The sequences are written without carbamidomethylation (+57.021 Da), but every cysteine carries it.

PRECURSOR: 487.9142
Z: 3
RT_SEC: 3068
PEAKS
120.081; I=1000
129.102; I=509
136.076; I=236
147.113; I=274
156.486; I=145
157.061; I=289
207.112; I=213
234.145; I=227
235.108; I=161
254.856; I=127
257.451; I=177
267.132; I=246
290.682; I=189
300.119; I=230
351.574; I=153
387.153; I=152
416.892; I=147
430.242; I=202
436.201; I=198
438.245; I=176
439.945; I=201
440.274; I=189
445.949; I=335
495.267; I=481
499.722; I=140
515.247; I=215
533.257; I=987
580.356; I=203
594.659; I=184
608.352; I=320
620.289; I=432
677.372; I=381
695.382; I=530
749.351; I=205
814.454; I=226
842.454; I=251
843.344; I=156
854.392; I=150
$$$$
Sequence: [-18.0106]-EAVRGISFSPSDSK 0.70
Identified fragments: 120.081 = Imm-F, 129.102 = y1-18, 147.113 = y1, 207.112 = int. SF-28, 234.145 = y2, 235.108 = int. SF, 267.132 = y5^2, 300.119 = int. PSD, 387.153 = int. SPSD, 436.201 = y4, 438.245 = b4, 495.267 = b5, 515.247 = y5-18, 533.257 = y5, 580.356 = a6, 608.352 = b6, 620.289 = y6, 677.372 = b7-18, 695.382 = b7, 749.351 = y7-18, 814.454 = a8, 842.454 = b8, 854.392 = y8

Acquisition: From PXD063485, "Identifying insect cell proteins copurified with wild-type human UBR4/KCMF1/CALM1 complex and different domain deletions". Sample origin: Trichoplusia ni. Experimental condition: strain: High Five cells; material: purified recombinant human UBR4/KCMF1/CALM1 complex with copurified insect proteins; extract: HisTrap affinity and size-exclusion purification. Digestion of the proteins employed trypsin. The measurements used Orbitrap Exploris 480 as the mass spectrometer and HCD for fragmentation.